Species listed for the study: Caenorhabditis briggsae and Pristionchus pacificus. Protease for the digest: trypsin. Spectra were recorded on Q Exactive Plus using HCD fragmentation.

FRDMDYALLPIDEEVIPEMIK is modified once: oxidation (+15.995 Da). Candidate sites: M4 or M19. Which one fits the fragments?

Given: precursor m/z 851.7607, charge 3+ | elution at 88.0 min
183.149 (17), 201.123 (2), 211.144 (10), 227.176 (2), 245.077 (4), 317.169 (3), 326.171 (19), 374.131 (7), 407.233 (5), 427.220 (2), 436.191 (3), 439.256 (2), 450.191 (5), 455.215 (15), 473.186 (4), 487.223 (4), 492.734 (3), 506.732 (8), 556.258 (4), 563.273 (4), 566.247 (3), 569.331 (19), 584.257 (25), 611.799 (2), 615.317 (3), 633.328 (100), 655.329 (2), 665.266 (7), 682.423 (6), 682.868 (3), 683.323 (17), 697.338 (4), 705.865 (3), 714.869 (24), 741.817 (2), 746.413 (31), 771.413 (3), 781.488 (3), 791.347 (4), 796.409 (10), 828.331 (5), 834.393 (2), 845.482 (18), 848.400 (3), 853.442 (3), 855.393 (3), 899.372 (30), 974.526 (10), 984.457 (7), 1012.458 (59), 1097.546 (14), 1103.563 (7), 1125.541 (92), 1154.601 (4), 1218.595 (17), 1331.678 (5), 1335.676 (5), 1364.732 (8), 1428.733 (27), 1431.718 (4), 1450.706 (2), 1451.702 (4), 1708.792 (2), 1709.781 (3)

Position of the modification: M19. Written out: FRDMDYALLPIDEEVIPEM[Oxidation]IK. There is a fit between y5 at 633.328, y6 at 746.413 and b8 at 1012.458 and M19, and none between y5 at 633.328, y6 at 746.413 and b8 at 1012.458 and M4.

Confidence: 0.99
Ions assigned:
407.233	y3
633.328	y5
317.169	y5++
746.413	y6
845.482	y7
974.526	y8
1103.563	y9
1218.595	y10
1331.678	y11
1428.733	y12
714.869	y12++
771.413	y13++
665.266	b5
828.331	b6
899.372	b7
450.191	b7++
1012.458	b8
506.732	b8++
1125.541	b9
563.273	b9++
611.799	b10++
1335.676	b11
1450.706	b12
1708.792	b14
569.331	y5-CH4SO
615.317	y5-H2O
781.488	y7-CH4SO
1154.601	y10-CH4SO
1364.732	y12-CH4SO
682.868	y12-CH4SO++
705.865	y12-H2O++
984.457	a8
1097.546	a9
183.149	LP-CO internal
211.144	LP internal
227.176	LL internal
245.077	DE internal
326.171	PID internal
439.256	LPID internal
455.215	PIDE internal
473.186	DEEV internal
487.223	IPEM[Oxidation] internal
584.257	PIDEE internal
683.323	PIDEEV internal
1451.702	b12 isotope
1709.781	b14 isotope